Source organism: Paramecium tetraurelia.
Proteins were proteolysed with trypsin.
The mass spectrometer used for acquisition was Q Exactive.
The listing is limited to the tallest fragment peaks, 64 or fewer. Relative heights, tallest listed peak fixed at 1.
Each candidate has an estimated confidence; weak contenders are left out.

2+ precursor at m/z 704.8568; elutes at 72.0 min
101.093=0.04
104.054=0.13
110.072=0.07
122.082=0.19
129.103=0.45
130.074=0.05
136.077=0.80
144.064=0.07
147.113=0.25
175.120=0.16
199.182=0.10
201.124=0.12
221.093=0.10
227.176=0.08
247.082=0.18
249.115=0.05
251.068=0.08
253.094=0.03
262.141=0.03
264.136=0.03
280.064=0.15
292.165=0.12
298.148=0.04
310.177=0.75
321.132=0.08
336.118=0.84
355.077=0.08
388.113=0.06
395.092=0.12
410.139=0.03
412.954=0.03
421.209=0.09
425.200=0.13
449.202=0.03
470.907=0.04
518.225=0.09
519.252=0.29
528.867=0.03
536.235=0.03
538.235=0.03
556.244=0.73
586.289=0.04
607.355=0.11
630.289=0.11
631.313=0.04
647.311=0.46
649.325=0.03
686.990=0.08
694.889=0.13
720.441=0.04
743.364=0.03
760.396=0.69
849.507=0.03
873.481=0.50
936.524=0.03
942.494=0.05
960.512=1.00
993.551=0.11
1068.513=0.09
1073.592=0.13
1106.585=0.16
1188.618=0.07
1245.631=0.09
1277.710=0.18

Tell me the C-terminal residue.
Arginine, i.e. R.

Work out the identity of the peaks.
immonium Y = 136.08; y1 = 175.12; internal-LI-CO = 199.18; internal-LS = 201.12; b2 = 221.09; internal-LI = 227.18; b3 = 336.12; a4 = 421.21; b4 = 449.20; b5-H2O = 518.23; y4 = 519.25; b5 = 536.24; y5-NH3 = 630.29; b6-H2O = 631.31; y5 = 647.31; b6 = 649.33; y6-NH3 = 743.36; y6 = 760.40; y7 = 873.48; y8-H2O = 942.49; y8 = 960.51; y9 = 1073.59; y10 = 1188.62; y11 = 1245.63

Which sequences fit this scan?
YGDLSLIQSQER (firm, 99%)